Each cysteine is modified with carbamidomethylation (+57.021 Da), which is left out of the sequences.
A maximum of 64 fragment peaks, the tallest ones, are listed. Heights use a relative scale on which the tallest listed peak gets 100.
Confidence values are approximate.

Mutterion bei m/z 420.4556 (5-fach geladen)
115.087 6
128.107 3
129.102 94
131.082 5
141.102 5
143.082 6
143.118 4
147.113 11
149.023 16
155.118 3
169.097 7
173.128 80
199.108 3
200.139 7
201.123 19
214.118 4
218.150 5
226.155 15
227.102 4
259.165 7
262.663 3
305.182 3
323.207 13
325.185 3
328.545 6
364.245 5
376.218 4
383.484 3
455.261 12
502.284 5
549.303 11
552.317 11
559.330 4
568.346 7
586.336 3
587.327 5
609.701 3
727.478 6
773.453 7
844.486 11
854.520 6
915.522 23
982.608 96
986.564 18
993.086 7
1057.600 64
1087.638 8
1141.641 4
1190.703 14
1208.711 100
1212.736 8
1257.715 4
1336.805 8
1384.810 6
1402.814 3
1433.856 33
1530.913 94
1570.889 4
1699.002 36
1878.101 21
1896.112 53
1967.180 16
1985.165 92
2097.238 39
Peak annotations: y1 +K (147.113); y2 +A (218.150); y3 +S (305.182); y4 +A (376.218); y9 (982.608); y11 +PE (1208.711); y12 +K (1336.805); y13 +P (1433.856); y14 +P (1530.913); y16 +PA (1699.002); y17(3+) +K (609.701); y19 +SA (1985.165); y19(2+) (993.086); b2 +LS (201.123); b6 (568.346); y1-H2O (129.102); y2-H2O (200.139); y11-H2O (1190.703); a2 (173.128); int. PA-CO (141.102); int. PA (169.097); int. PE-CO (199.108); int. KP (226.155); int. PE (227.102); int. PPK (323.207); int. PPKPE (549.303)
Suggested sequence: LSAKPAPPKPEPRPKKASAK
ID confidence: 0.99
Modified residues: none; Molecular formula: C95H164N28O25; Calculated mass: 2097.2422 Da; Share of listed intensity explained: 65%; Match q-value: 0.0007; Protein match: High mobility group nucleosome-binding domain-containing protein 4 (HMGN4, O00479); Observed mass: 2097.242 Da; Stretches of unproven order: P5-A6, P10-E11, P12-K16

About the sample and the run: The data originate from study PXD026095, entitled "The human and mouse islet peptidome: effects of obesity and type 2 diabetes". Species listed for the study: Homo sapiens and Mus musculus. The peptides went into the measurement without being digested by a protease. Instrument used: Q Exactive.